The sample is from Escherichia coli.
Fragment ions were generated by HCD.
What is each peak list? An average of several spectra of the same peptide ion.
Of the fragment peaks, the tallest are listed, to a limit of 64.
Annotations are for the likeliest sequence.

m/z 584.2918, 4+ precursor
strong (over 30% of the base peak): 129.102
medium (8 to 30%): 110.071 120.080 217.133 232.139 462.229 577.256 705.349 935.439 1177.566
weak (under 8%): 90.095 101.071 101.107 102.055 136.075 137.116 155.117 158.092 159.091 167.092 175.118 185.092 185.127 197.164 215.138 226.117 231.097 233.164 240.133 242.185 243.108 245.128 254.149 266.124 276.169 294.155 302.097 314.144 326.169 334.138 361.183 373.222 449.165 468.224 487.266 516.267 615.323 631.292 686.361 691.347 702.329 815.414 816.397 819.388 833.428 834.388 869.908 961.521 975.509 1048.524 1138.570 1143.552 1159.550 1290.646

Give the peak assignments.
101.071  Q immonium
101.107  K immonium
102.055  E immonium
120.080  F immonium
158.092  y1-NH3
175.118  y1
232.139  y2
243.108  b2
314.144  b3
334.138  GEF internal
361.183  y3
462.229  y4
468.224  y8²⁺
577.256  y5
691.347  b12-H2O²⁺
705.349  y6
834.388  y7
935.439  y8
1048.524  y9
1159.550  y10-H2O
1177.566  y10
1290.646  y11

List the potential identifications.
NQAFK[+8.0142]NGEFIEITEKDTEGR, very strong

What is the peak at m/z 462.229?
At m/z 462.229: y4, corresponding to the last 4 residues (TEGR), charge 1+.

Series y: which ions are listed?
y1, y2, y3, y4, y5, y6, y7, y8, y9, y10 and y11.